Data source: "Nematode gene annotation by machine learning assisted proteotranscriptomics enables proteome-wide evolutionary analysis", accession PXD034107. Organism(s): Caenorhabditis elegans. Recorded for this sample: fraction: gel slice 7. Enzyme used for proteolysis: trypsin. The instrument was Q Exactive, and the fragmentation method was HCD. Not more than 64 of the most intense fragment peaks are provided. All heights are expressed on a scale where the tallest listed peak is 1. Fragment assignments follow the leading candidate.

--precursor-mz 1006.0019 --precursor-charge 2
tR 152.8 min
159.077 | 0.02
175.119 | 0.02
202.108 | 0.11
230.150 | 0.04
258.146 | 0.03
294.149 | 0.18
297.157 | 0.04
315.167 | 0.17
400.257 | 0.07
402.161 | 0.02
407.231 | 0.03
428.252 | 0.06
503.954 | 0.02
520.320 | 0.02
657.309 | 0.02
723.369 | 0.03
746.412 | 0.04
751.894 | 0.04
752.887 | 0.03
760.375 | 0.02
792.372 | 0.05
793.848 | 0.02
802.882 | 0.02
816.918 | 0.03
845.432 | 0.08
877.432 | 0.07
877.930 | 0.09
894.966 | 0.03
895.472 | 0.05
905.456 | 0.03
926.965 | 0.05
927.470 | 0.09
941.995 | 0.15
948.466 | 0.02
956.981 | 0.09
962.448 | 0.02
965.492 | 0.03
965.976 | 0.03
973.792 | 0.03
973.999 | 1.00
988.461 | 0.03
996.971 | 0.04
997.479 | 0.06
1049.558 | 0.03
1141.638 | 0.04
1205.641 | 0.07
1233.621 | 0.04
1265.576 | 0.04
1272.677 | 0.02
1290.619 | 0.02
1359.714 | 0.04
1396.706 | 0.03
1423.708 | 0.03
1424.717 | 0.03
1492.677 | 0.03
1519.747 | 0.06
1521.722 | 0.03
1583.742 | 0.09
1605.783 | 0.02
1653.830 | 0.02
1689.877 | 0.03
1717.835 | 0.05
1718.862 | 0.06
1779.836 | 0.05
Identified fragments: {"y_2 +M[+15.9949]K": 294.149, "y_3 +I": 407.231, "y_4 +L": 520.320, "y_6 +PE": 746.412, "y_8 +M[+15.9949]R": 1049.558, "y_10 +GV": 1205.641, "y_12 +SM": 1423.708, "y_13 +C[+57.0215]": 1583.742, "y_13 2+": 792.372, "y_15 2+ +GI": 877.432, "y_16 2+ +V": 926.965, "b_2 +SA": 159.077, "b_3 +V": 258.146, "b_4 +G": 315.167, "b_5 +I": 428.252, "b_10": 962.448, "b_12 +M[+15.9949]R": 1265.576, "b_15 2+ +PEL": 802.882, "b_16 +I": 1717.835, "y_10-CH4SO": 1141.638, "y_11-CH4SO": 1272.677, "y_12-CH4SO": 1359.714, "y_13-CH4SO": 1519.747, "y_13-CH4SO 2+": 760.375, "y_15-CH4SO 2+": 845.432, "y_16-CH4SO 2+": 894.966, "b_4-H2O": 297.157, "b_7-H2O": 657.309, "a_3": 230.150, "a_5": 400.257, "prec-CH4SO 2+": 973.999, "prec-NH3 2+": 997.479, "y_15 2+ M+1": 877.930, "y_16-CH4SO 2+ M+1": 895.472, "y_16 2+ M+1": 927.470, "y_12 M+1": 1424.717}
Best candidate: SAVGIC[+57.0215]SMGVM[+15.9949]RPELIM[+15.9949]K - 0.99
Modified residues: carbamidomethylation on C6, oxidation on M11 and oxidation on M17; Error: +6.1 ppm; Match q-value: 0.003; Protein: V-type proton ATPase 16 kDa proteolipid subunit c 2 (vha-2, C0HLB3); Protein's organism: Caenorhabditis elegans; Neutral mass: 2009.989 Da; Stretches of unproven order: S1-A2, S7-M8, G9-V10, M11-R12, P13-E14, M17-K18